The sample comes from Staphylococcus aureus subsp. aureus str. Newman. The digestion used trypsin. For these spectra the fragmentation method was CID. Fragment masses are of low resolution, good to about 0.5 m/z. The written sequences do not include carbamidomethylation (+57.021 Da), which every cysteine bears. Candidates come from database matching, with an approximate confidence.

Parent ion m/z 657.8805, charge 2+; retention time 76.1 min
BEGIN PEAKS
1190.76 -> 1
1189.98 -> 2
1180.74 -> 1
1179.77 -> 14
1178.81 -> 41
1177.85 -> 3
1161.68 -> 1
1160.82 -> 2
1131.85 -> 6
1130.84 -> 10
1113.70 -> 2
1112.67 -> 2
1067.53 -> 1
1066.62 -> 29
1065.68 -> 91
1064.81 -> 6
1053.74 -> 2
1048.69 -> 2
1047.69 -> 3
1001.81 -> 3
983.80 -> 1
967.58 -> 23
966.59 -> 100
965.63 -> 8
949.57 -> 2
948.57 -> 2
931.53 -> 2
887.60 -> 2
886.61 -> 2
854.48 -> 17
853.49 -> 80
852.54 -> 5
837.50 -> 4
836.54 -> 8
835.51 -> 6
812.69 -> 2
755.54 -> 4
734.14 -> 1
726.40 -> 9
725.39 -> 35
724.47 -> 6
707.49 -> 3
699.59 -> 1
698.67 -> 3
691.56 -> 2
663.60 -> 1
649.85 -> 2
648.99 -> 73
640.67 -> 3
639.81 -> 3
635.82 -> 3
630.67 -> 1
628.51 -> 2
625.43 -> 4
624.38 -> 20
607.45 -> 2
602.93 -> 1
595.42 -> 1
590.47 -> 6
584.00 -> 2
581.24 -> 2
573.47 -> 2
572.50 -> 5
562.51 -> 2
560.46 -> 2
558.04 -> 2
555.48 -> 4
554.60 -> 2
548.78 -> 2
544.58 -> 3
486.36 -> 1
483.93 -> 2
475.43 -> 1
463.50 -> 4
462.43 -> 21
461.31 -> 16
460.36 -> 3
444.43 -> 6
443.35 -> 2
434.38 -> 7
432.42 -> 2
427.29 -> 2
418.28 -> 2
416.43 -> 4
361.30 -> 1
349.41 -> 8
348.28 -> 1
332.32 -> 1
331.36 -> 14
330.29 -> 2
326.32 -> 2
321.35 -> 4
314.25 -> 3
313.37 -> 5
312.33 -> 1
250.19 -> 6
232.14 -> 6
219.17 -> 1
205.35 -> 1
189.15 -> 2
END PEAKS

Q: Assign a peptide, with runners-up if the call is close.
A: K(+8)LVIQTYFER(+10) (99%)

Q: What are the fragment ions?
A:
b2 250.19
y2 314.25
a3 321.35
b3-H2O 331.36
b3 349.41
y6 2+ 427.29
a4 434.38
b4-H2O 444.43
y3 461.31
b4 462.43
b4 13C 463.50
y7 2+ 483.93
a5 562.51
b5-H2O 572.50
b5 590.47
y4 624.38
y4 13C 625.43
p-H2O 2+ 648.99
y5-H2O 707.49
y5 725.39
y5 13C 726.40
y6-H2O 835.51
b7-H2O 836.54
y6 853.49
y6 13C 854.48
y7 966.59
y7 13C 967.58
b8 1001.81
y8-H2O 1047.69
y8 1065.68
y8 13C 1066.62
b9-H2O 1112.67
b9 1130.84
b9 13C 1131.85
y9 1178.81
y9 13C 1179.77

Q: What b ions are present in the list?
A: b2, b3, b4, b5, b8 and b9.

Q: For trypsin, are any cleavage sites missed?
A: It has none.